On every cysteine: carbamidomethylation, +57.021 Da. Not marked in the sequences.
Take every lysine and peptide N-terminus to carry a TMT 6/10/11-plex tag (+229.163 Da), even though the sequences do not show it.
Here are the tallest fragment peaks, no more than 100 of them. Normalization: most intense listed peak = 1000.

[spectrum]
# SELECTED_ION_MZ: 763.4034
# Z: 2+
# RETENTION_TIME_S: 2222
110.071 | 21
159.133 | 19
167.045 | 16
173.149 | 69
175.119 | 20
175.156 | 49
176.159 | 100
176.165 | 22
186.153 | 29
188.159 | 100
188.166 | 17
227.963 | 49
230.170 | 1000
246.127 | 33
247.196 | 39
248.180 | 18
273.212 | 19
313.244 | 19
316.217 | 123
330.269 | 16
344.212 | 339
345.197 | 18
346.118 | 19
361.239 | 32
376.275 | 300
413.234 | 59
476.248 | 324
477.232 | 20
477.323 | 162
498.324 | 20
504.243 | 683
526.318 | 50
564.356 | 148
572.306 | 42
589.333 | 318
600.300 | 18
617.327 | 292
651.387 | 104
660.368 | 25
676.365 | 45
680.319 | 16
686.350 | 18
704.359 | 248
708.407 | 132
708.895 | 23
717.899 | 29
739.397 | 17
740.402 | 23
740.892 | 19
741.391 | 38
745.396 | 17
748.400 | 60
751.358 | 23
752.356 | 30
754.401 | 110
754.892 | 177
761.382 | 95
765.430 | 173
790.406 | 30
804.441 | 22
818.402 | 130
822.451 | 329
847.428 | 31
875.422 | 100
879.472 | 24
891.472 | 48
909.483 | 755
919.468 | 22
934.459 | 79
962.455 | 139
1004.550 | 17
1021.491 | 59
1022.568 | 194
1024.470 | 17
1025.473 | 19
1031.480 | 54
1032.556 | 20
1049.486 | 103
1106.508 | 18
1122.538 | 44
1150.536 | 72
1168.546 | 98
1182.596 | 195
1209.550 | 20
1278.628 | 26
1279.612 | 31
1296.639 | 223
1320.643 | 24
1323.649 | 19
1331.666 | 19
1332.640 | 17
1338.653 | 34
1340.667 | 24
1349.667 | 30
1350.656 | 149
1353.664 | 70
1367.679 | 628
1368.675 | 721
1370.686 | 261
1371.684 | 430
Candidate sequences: {"NCISGGGSSTK": "very strong, 99%"}
Chemical formula: C56[13C]8H110N16[15N]2O22S | Precursor mass error: -3.2 ppm | Species: Drosophila melanogaster | Measured neutral mass: 1524.792 Da | Order not fixed by the main ion series: none
Fragment matches: {"whole tag": 230.170, "y8": 909.483, "b2": 504.243, "b1": 344.212, "y7": 822.451, "a2": 476.248, "a3": 589.333, "y1": 376.275, "b3": 617.327, "b4": 704.359, "y10": 1182.596, "y9": 1022.568, "p-NH3(2+)": 754.892, "y6": 765.430, "y2": 477.323, "y3": 564.356, "b8": 962.455, "y5": 708.407, "b6": 818.402, "a1": 316.217, "p-H2O(2+)": 754.401, "y4": 651.387, "b9": 1049.486, "b7": 875.422, "b5": 761.382, "a8": 934.459, "b10": 1150.536, "y6-NH3": 748.400, "a9": 1021.491, "b9-H2O": 1031.480, "y8-H2O": 891.472, "a4": 676.365, "a10": 1122.538, "a7": 847.428, "a6": 790.406, "y7-H2O": 804.441, "b3-NH3": 600.300, "b4-H2O": 686.350, "y9-H2O": 1004.550}

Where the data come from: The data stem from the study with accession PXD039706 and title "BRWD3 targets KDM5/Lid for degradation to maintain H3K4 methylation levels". Species of origin: Drosophila melanogaster. The sample: material: embryos; time: 18-24 h after egg laying; extract: anti-HA immunoprecipitation; mixed conditions: BRWD3-HA IP and Oregon-R control IP, 3 replicates each. Enzyme: trypsin. MS/MS on Orbitrap Fusion, fragmentation by HCD.